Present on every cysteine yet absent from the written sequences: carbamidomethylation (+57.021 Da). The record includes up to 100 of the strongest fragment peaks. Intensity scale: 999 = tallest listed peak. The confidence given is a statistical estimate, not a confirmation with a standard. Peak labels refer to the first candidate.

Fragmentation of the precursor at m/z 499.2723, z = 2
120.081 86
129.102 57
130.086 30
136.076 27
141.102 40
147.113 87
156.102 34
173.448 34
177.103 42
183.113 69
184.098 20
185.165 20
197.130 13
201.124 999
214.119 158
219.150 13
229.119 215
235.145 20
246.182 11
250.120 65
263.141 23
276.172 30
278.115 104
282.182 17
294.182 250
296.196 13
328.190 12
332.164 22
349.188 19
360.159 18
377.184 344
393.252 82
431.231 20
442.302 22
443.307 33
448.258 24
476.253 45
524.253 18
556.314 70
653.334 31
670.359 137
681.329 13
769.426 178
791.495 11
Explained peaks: 147.113 (y1), 294.182 (y2), 393.252 (y3), 556.314 (y4), 670.359 (y5), 769.426 (y6), 229.119 (b2), 328.190 (b3), 129.102 (y1-H2O), 130.086 (y1-NH3), 276.172 (y2-H2O), 653.334 (y5-NH3), 201.124 (a2), 214.119 (int(VN)), 235.145 (int(YV-CO)), 250.120 (int(NY-CO)), 263.141 (int(YV)), 278.115 (int(NY)), 377.184 (int(VNY)), 476.253 (int(VNYV)), 524.253 (int(NYVF)), 120.081 (imm F), 136.076 (imm Y)
Peptide: DLVNYVFK, probability 0.99
Mods: none | Error: +2.0 ppm | Share of listed intensity explained: 86% | Bonds covered: 6 of 7 | Protein's organism: Fusobacterium nucleatum | Order taken from the database: D1-L2

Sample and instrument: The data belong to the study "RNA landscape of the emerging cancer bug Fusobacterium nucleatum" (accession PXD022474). The specimen is from Fusobacterium nucleatum subsp. nucleatum ATCC 23726. Sample details: strain: ATCC 23726. Proteolysis: trypsin. The fragmentation method was HCD, and the measurements were made on Orbitrap Fusion.